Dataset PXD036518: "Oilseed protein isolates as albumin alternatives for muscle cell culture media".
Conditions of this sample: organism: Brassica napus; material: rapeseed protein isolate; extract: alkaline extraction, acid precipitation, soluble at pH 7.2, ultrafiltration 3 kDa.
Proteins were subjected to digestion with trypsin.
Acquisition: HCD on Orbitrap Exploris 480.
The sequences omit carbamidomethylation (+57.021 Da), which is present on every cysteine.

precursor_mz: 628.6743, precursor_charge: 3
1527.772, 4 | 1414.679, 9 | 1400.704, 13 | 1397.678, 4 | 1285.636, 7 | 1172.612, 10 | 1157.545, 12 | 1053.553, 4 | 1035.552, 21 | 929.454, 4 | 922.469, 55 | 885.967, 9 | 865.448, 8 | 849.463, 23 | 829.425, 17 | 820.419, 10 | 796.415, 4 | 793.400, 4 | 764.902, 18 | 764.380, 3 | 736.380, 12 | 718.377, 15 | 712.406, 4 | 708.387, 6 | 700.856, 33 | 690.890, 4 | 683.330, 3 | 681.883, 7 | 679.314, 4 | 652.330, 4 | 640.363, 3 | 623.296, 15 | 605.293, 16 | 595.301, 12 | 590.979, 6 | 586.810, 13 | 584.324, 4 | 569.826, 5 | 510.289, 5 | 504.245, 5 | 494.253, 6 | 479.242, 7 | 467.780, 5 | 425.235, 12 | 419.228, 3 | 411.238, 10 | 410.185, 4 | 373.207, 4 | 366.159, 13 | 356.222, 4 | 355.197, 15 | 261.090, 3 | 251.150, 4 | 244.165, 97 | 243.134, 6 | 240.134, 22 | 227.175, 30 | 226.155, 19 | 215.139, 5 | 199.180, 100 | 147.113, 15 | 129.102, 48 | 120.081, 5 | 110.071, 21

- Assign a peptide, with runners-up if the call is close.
  IIEKPMHIGFLTMEPK, probability 99%

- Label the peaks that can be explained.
  147.113 is y1; 244.165 is y2; 373.207 is y3; 504.245 is y4; 605.293 is y5; 718.377 is y6; 865.448 is y7; 922.469 is y8; 1035.552 is y9; 1172.612 is y10; 586.810 is y10++; 652.330 is y11++; 1400.704 is y12; 700.856 is y12++; 764.902 is y13++; 829.425 is y14++; 885.967 is y15++; 590.979 is y15+++; 227.175 is b2; 712.406 is b6; 849.463 is b7; 425.235 is b7++; 510.289 is b9++; 640.363 is b11++; 690.890 is b12++; 129.102 is y1-H2O; 226.155 is y2-H2O; 355.197 is y3-H2O; 1285.636 is y11-H2O; 820.419 is y14-H2O++; 681.883 is b12-H2O++; 199.180 is a2; 215.139 is int LT; 243.134 is int IE; 251.150 is int HI; 261.090 is int ME; 366.159 is int PMH; 419.228 is int GFLT; 479.242 is int PMHI; 494.253 is int KPMH; 683.330 is int PMHIGF; 110.071 is imm(H); 120.081 is imm(F)